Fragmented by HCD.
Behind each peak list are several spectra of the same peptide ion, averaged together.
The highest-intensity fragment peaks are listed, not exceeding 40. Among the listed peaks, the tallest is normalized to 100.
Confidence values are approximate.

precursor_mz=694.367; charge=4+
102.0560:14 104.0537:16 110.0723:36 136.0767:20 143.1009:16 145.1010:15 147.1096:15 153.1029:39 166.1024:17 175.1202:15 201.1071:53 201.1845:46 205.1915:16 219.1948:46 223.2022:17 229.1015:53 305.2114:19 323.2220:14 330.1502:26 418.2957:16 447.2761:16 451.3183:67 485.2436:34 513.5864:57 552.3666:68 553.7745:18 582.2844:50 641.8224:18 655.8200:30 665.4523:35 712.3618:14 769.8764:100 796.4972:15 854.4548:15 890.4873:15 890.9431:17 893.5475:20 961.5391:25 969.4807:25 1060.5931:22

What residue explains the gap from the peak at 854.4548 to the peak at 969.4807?
Gap 115.0259: aspartate (D), residue mass 115.0269.

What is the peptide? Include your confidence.
(+304.21)-RFMDDHGFLDIETPMLTK(+304.21), high, 99%

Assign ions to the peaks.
{"769.8764": "b10^2", "552.3666": "y2", "451.3183": "y1", "513.5864": "b10^3", "201.1071": "int. PM-CO", "229.1015": "int. PM", "582.2844": "b7^2", "110.0723": "imm(H)", "665.4523": "y3", "485.2436": "b5^2", "655.8200": "b8^2", "330.1502": "int. TPM", "969.4807": "b5", "893.5475": "y5", "305.2114": "whole tag", "553.7745": "b6^2", "890.9431": "b12^2", "104.0537": "imm(M)", "447.2761": "y5^2", "796.4972": "y4", "854.4548": "b4", "102.0560": "imm(E)", "712.3618": "b9^2"}

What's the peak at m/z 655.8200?
Peak at m/z 655.8200, assigned b8^2: the first 8 residues (RFMDDHGF), charge 2+.